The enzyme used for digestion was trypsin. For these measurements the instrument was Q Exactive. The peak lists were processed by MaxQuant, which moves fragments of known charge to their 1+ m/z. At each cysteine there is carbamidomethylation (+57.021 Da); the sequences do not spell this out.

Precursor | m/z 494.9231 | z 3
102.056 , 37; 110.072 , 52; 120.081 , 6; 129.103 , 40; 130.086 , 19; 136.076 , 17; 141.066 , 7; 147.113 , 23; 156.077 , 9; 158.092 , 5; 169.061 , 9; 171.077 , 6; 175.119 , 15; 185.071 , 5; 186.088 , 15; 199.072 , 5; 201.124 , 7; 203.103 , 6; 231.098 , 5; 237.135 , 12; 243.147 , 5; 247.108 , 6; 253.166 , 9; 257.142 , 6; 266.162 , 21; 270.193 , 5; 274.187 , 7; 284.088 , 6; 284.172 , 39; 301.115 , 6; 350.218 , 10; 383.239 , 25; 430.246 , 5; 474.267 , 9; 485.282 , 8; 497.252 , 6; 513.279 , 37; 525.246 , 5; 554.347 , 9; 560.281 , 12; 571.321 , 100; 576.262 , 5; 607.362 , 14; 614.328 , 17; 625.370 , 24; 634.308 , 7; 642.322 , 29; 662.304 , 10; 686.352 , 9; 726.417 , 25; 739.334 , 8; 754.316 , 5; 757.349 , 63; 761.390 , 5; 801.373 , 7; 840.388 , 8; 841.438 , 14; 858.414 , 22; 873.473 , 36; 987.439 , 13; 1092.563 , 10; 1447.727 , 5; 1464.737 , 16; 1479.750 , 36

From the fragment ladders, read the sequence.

Precursor m/z 494.9231 at 3+ works out to 1481.747 Da neutral mass.

The y-ion series, read from the C-terminus, with a start of 19.018 (water plus a proton):
y1 147.113: +128.095 = K
y2 284.172: +137.059 = H
y3 383.239: +99.067 = V
y5 625.370: +242.131 = a gap that fits E + L/I, or K + N (order open)
y6 726.417: +101.047 = T
y7 841.438: +115.021 = D
Between the last y ion and the whole peptide (MH+): 641.32 = an unread stretch

b series, reading in from the N-terminus, initial value a proton (1.007):
b2 270.193: +269.186 = a gap that fits L/I + R (order open)
b4 513.279: +243.086 = a gap that fits D + Q, or E + N, or G + W (order open)
b5 642.322: +129.043 = E
b6 757.349: +115.027 = D
b8 987.439: +230.090 = a gap that fits E + T, or M + V (order open)

Between the cleavages of b 987.439 and y 625.370, by the precursor mass: 129.05 = E
Between the cleavages of b 987.439 and y 383.239, by the precursor mass: 113.08 = L/I

That gives {269.186}{243.086}EDTELVHK; these steps do not settle the rest. Mass does not tell L from I, so L stands for either.

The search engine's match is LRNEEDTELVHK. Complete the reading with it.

LR accounts for the 269.186 gap (calc. 269.185).
NE accounts for the 243.086 gap (calc. 243.086).
The peptide's calculated mass is 1481.747 Da.

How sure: 0.99
Marked peaks:
* 102.056 = immonium E
* 110.072 = immonium H
* 129.103 = y1-H2O
* 130.086 = y1-NH3
* 147.113 = y1
* 203.103 = int. TE-CO
* 231.098 = int. TE
* 237.135 = int. VH
* 253.166 = b2-NH3
* 257.142 = b4++
* 266.162 = y2-H2O
* 270.193 = b2
* 284.172 = y2
* 350.218 = int. LVH
* 383.239 = y3
* 485.282 = a4
* 513.279 = b4
* 607.362 = y5-H2O
* 614.328 = a5
* 625.370 = y5
* 642.322 = b5
* 726.417 = y6
* 739.334 = b6-H2O
* 757.349 = b6
* 840.388 = b7-H2O
* 841.438 = y7
* 987.439 = b8